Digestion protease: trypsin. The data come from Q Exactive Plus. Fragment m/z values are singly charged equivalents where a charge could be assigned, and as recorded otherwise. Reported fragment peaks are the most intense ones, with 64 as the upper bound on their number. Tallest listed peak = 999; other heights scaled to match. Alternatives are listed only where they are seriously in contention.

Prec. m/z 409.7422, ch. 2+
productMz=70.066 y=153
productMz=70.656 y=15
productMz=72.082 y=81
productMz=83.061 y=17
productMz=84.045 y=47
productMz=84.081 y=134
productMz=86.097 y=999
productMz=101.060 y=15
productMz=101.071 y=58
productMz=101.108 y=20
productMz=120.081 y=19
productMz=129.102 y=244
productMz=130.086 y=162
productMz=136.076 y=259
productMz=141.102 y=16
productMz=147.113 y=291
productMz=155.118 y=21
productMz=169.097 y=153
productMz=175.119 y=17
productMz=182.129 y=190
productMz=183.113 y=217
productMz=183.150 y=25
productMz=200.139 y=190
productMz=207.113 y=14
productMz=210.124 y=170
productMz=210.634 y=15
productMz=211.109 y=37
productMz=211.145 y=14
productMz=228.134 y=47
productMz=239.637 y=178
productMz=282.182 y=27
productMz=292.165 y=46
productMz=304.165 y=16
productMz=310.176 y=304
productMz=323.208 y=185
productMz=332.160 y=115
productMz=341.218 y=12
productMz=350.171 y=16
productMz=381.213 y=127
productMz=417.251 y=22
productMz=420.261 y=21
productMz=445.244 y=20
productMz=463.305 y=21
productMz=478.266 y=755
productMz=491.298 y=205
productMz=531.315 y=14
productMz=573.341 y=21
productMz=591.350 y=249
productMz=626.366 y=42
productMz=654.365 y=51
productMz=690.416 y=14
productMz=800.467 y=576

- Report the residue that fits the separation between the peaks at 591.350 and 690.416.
  Observed 99.066, residue mass 99.068, matched to valine (V).

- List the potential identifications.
  QVLPAYK
Est. probability: 99%

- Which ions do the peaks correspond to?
  - 147.113: y1
- 310.176: y2
- 381.213: y3
- 478.266: y4
- 239.637: y4++
- 591.350: y5
- 690.416: y6
- 228.134: b2
- 341.218: b3
- 129.102: y1-H2O
- 130.086: y1-NH3
- 292.165: y2-H2O
- 210.124: b2-H2O
- 211.109: b2-NH3
- 323.208: b3-H2O
- 420.261: b4-H2O
- 491.298: b5-H2O
- 654.365: b6-H2O
- 101.071: a1
- 200.139: a2
- 141.102: int. PA-CO
- 169.097: int. PA
- 183.150: int. LP-CO
- 211.145: int. LP
- 282.182: int. LPA
- 332.160: int. PAY
- 445.244: int. LPAY
- 70.066: P immonium
- 72.082: V immonium
- 84.045: Q-NH3 immonium
- 84.081: K-NH3 immonium
- 86.097: L/I immonium
- 101.108: K immonium
- 136.076: Y immonium